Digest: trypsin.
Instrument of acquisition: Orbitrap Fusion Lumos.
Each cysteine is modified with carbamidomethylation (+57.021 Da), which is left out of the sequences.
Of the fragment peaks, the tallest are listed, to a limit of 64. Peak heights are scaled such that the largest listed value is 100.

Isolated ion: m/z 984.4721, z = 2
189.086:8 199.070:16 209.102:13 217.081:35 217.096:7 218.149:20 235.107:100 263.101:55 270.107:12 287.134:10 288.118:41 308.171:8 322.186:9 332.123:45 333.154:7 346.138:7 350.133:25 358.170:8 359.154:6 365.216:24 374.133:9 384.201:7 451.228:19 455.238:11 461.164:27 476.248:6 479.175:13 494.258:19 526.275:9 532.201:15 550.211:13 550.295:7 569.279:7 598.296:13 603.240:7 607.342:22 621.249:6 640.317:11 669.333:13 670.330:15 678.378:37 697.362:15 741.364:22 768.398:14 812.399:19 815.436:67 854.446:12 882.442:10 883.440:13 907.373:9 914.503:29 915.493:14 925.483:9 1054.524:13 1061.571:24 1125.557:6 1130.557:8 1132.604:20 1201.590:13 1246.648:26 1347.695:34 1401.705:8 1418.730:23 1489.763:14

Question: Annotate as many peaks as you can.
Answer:
  218.15 y2
  365.22 y3
  494.26 y4
  607.34 y5
  678.38 y6
  815.44 y7
  914.50 y8
  1061.57 y9
  1132.60 y10
  1246.65 y11
  1347.70 y12
  1418.73 y13
  1489.76 y14
  263.10 b2
  350.13 b3
  479.18 b4
  550.21 b5
  621.25 b6
  907.37 b9
  476.25 y4-H2O
  1401.71 y13-NH3
  332.12 b3-H2O
  461.16 b4-H2O
  532.20 b5-H2O
  603.24 b6-H2O
  235.11 a2
  189.09 internal-SE-CO
  199.07 internal-SE-H2O
  209.10 internal-HA
  217.08 internal-SE
  270.11 internal-SEA-H2O
  287.13 internal-ATN
  288.12 internal-SEA
  308.17 internal-VHA
  322.19 internal-HAL
  333.15 internal-NAF
  358.17 internal-AATN
  359.15 internal-SEAA
  384.20 internal-FVH
  451.23 internal-HALE
  455.24 internal-AFVH

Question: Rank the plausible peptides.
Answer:
#1 DFSEAATNAFVHALEFAK (99%)

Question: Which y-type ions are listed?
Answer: y2, y3, y4, y5, y6, y7, y8, y9, y10, y11, y12, y13 and y14.

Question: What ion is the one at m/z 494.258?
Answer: The peak at m/z 494.258 comes from y4, that is, the last 4 residues (EFAK), charge 1+.

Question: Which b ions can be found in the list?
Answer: b2, b3, b4, b5, b6 and b9.